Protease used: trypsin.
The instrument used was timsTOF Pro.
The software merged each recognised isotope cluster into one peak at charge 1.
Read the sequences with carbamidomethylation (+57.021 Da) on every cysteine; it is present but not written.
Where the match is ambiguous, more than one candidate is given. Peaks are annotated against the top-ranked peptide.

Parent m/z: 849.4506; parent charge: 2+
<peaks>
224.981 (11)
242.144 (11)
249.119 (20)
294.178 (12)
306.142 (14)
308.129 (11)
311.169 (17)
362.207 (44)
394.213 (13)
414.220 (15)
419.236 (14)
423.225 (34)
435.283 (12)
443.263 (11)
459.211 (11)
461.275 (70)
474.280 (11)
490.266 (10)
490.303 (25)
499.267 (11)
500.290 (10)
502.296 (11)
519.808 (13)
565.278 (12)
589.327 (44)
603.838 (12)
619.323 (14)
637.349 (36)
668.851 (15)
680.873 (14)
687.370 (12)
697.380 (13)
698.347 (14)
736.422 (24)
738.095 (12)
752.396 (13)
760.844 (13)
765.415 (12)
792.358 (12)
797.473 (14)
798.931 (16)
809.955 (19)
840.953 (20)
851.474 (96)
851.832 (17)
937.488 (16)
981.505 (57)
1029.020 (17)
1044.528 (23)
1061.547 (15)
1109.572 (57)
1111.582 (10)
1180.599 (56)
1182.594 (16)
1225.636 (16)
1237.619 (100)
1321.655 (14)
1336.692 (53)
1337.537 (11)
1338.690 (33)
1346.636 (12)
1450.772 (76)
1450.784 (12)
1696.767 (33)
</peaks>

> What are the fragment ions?
249.12 b2; 294.18 y2; 362.21 b3; 423.23 y3; 443.26 b4-H2O; 461.28 b4; 500.29 b5-H2O; 589.33 b6; 619.32 y10++; 637.35 y4; 668.85 y11++; 736.42 y5; 798.93 y13++; 840.95 parent-NH3++; 981.51 y7; 1044.53 b10-NH3; 1061.55 b10; 1109.57 y8; 1180.60 y9; 1237.62 y10; 1336.69 y11

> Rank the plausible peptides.
TFIVGAQMNVK(+86.04)EFK (90%)

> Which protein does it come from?
Large proline-rich protein BAG6 (Bag6, Q9Z1R2), residues 30 to 43.

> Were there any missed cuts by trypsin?
No missed cleavages.

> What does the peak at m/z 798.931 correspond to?
m/z 798.931 is assigned as y13++, that is, the last 13 residues (FIVGAQMNVKEFK), charge 2+.

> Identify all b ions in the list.
b2, b3, b4, b6 and b10.